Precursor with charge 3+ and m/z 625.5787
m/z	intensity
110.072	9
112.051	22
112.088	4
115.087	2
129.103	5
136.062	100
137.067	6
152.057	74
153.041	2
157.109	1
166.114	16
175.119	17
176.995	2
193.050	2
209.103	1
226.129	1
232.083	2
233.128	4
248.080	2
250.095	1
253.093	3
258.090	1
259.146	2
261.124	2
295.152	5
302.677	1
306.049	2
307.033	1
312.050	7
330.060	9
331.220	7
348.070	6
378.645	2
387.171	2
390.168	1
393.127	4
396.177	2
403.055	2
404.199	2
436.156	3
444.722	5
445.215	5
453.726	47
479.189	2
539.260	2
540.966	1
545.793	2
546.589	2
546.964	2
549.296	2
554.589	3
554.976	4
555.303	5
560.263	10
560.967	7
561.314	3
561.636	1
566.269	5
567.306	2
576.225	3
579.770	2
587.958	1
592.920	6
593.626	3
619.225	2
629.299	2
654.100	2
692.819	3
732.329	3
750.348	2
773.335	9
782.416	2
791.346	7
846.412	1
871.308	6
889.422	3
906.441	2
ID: S(ph)RS(ph)PEHDPYEADRR (prob. 0.99)
Chemical formula: C70H109N25O32P2; Mass error: -0.2 ppm; Intensity explained: 31%; Backbone bonds with an ion: 6 of 13; Protein: Formin binding protein (NCU03062, Q7SD01)
Ions assigned: 110.07 (imm. H); 112.09 (imm. R-NH3); 157.11 (y1-H2O+); 166.11 (y2++); 175.12 (y1+); 226.13 (b2-H3PO4+); 259.15 (y4++); 331.22 (y2+); 378.65 (b6-H3PO4++); 390.17 (internal-PYE); 393.13 (b3-H3PO4+); 436.16 (b7-H3PO4++); 444.72 (y7-H2O++); 445.22 (y7-NH3++); 453.73 (y7++); 479.19 (internal-PEHD); 579.77 (y9++); 592.92 (precursor-H3PO4+++); 619.23 (b5-H3PO4+); 629.30 (y5-NH3+); 692.82 (y11++); 732.33 (internal-PYEADR); 871.31 (b7-H3PO4+); 889.42 (y7-NH3+); 906.44 (y7+)

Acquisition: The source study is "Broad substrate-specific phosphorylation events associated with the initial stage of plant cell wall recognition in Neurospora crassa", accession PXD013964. The specimen is from Neurospora crassa. Sample details: strain: FGSC 2489; genotype: wild type; medium: Vogel's salts, pre-grown on 2% sucrose; treatment: D-xylose; dose: 2 mM; time: 2 minute; extract: IMAC phosphopeptide enrichment. Cleavage enzyme: trypsin. MS/MS acquired on Q Exactive.